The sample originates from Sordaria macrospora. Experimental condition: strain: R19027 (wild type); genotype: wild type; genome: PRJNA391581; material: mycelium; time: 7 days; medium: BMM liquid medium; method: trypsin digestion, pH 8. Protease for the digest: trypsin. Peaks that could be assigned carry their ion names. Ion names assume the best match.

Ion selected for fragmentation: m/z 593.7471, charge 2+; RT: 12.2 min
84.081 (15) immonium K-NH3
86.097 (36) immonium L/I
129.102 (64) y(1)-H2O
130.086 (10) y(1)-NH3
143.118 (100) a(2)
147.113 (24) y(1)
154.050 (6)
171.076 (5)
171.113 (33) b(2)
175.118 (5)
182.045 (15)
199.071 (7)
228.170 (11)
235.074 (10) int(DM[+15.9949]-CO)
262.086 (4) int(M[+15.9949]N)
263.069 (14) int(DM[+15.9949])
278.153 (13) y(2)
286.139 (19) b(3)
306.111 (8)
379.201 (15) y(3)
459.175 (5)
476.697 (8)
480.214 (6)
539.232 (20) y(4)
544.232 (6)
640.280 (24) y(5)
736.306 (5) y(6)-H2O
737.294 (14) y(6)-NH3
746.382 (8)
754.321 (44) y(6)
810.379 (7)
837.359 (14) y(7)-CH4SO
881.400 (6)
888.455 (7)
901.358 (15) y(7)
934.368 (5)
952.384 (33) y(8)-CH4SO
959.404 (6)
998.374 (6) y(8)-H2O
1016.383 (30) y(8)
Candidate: GLDM[+15.9949]NTC[+57.0215]TMK
Assignment confidence: very strong, 99%
Modifications: oxidation on M4 and carbamidomethylation on C7 | Elemental formula: C45H79N13O18S3 | Protein: Rab GDP dissociation inhibitor (SMACR_01701, A0A8S9A132) | Taxon: Sordaria macrospora | Precursor neutral mass: 1185.480 Da | Order taken from the database: G1-L2